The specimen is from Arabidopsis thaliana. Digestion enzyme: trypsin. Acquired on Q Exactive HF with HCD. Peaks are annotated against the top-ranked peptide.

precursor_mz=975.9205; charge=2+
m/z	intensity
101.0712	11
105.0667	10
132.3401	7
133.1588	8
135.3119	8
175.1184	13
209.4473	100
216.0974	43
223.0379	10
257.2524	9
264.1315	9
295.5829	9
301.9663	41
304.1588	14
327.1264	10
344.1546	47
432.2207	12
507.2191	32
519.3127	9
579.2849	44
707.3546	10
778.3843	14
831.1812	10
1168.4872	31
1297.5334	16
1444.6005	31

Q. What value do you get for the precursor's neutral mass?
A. 1949.826 Da = 2 × (m/z − 1.00728).

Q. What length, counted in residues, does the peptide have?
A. Peptide length = 15 residues.

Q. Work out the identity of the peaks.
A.
y1: 175.12
y2: 304.16
y3: 432.22
y4: 579.28
y5: 707.35
y6: 778.38
y9: 1168.49
y10: 1297.53
y11: 1444.60
b2: 216.10
b3: 344.15
b4: 507.22
b3-NH3: 327.13
immonium Q: 101.07

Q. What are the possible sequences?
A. SQQYFENEM[Oxidation]AQFQER (prob. 99%)